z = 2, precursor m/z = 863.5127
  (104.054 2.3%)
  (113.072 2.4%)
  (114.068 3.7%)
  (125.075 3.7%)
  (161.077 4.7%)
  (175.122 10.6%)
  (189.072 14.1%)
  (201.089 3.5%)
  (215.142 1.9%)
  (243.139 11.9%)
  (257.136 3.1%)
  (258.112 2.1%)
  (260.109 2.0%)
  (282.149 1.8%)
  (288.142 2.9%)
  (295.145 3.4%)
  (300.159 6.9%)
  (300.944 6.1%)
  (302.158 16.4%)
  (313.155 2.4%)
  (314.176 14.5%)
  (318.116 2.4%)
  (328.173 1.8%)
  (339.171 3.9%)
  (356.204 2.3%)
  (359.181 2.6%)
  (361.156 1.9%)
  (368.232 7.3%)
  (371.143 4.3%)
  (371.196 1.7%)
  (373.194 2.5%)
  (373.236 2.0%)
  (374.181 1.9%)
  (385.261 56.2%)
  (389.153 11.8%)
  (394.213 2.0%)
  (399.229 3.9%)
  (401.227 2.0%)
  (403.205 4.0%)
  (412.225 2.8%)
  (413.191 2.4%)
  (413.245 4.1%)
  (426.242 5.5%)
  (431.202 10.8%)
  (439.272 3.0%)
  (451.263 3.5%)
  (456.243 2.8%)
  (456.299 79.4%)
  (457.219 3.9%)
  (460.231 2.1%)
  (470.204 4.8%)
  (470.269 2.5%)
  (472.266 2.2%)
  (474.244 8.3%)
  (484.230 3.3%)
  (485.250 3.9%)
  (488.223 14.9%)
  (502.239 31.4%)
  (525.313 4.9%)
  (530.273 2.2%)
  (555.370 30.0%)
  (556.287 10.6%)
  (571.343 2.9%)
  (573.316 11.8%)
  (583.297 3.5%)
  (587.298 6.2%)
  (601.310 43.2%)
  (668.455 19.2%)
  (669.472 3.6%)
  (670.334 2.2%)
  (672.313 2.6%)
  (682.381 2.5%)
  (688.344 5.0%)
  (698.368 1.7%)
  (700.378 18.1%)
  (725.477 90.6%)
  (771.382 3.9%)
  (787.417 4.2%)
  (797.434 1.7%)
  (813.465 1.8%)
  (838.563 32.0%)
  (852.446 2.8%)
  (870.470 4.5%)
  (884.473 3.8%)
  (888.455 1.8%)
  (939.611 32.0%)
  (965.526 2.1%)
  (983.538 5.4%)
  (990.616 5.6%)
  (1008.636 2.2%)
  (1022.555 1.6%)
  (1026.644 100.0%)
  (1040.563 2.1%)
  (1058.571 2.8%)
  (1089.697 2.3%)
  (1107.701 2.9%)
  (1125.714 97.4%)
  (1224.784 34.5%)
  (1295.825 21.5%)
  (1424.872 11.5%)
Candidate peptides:
* GMIEAVVSTLGLVAPLR | almost certain
Mods: none; Calculated monoisotopic mass: 1724.9859 Da; Precursor error: +14.5 ppm; Explained intensity: 82%; Backbone bonds with an ion: 14 of 16; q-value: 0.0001; Source protein: Phenylalanine--tRNA ligase beta subunit (pheT, A0A1D2L887); Position in protein: 627-643; Taxon: Brochothrix thermosphacta; Neutral mass: 1725.011 Da; Order not shown by the fragments: G1-M2, P15-L16
Assignments: y10 = 1026.644; y11 = 1125.714; y7 = 725.477; y4 = 456.299; y3 = 385.261; b6 = 601.310; y12 = 1224.784; y9 = 939.611; y8 = 838.563; b5 = 502.239; y5 = 555.370; y13 = 1295.825; y6 = 668.455; b7 = 700.378; b3 = 302.158; int(IEA) = 314.176; b2 = 189.072; int(IE) = 243.139; a6 = 573.316; y14 = 1424.872; b4 = 431.202; y1 = 175.122; a5 = 474.244; y3-NH3 = 368.232; int(EAV) = 300.159; b10-H2O = 983.538; a2 = 161.077; b8 = 787.417; int(IEAV) = 413.245; a4 = 403.205; int(EAVV) = 399.229; b6-H2O = 583.297; int(EA) = 201.089; b5-H2O = 484.230; y4-NH3 = 439.272; y11-H2O = 1107.701; b11 = 1058.571; b4-H2O = 413.191; imm(M) = 104.054; y10-H2O = 1008.636; b11-H2O = 1040.563; int(TL) = 215.142; int(MIE) = 374.181; b9 = 888.455; int(EAV-H2O) = 282.149

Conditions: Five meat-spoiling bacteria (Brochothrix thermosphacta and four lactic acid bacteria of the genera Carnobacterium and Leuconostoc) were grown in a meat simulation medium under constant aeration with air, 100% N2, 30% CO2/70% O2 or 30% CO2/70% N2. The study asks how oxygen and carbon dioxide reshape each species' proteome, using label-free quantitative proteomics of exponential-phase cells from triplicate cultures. Sample conditions: material: bacterial cells; medium: meat simulation medium; time: exponential growth phase. Proteolytic enzyme: trypsin. MS2 spectra: HCD, acquired on Q Exactive HF-X.